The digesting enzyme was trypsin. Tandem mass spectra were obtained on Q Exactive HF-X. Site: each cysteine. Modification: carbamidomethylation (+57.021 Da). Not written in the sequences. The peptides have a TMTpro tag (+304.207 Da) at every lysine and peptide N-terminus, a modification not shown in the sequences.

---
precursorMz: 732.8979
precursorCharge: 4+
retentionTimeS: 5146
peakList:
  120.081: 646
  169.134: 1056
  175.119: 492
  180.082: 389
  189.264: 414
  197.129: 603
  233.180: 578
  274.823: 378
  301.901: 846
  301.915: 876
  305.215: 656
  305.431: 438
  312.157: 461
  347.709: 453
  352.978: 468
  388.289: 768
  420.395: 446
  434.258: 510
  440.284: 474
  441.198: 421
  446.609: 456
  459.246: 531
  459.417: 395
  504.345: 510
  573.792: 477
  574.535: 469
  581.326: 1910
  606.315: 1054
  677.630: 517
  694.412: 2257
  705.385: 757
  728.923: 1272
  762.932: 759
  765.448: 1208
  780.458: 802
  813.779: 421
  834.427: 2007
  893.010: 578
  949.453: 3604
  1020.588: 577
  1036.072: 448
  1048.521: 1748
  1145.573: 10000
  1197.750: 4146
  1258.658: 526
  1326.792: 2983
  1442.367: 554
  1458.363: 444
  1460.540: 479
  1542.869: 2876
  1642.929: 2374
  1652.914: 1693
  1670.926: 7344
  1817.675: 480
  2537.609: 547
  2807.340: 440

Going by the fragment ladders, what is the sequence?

Precursor m/z 732.8979 at 4+ works out to 2927.562 Da neutral mass.

Beginning at water plus a proton (19.018), read the y ions from the C-terminus:
y1 175.119: +156.101 = R
y3 459.246: +284.127 = a gap that may be F + H (this step gives no order)
y4 606.315: +147.069 = F
y5 705.385: +99.070 = V
y6 834.427: +129.042 = E
y7 949.453: +115.026 = D
y8 1048.521: +99.068 = V
y9 1145.573: +97.052 = P
y10 1258.658: +113.085 = L/I
MH+ - last y ion: 1669.91 = unidentified residues

From a start of one proton (1.007), the b ions read from the N-terminal end:
b1 434.258: +433.251 = E with the terminal +304.21
b2 581.326: +147.068 = F
b3 694.412: +113.086 = L/I
b4 765.448: +71.036 = A
b5 1197.750: +432.302 = K(+304.21)
b6 1326.792: +129.042 = E
b8 1542.869: +216.077 = a gap that may be D + T, or E + S (this step gives no order)
b9 1670.926: +128.057 = Q

Combined: EFLAKE[216.077]QLPVDEVF[284.127]R. These steps give only the mass of each gap. Any L could be I.

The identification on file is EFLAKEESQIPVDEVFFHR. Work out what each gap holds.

Gap 216.077 -> ES (216.075)
Gap 284.127 -> FH (284.127)
Peptide mass: 2927.568 Da (calculated).

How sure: 99%
Fragment annotation: y1 = 175.119; y3 = 459.246; y4 = 606.315; y5 = 705.385; y6 = 834.427; y7 = 949.453; y8 = 1048.521; y9 = 1145.573; y10 = 1258.658; b1 = 434.258; b2 = 581.326; b3 = 694.412; b4 = 765.448; b5 = 1197.750; b6 = 1326.792; b8 = 1542.869; b9 = 1670.926; b8-H2O^2+ = 762.932; b9-H2O = 1652.914; a9 = 1642.929; internal-PV-CO = 169.134; internal-PV = 197.129; internal-PVD = 312.157; internal-PVDE = 441.198; internal-AK = 504.345; imm F = 120.081; tag ion = 305.215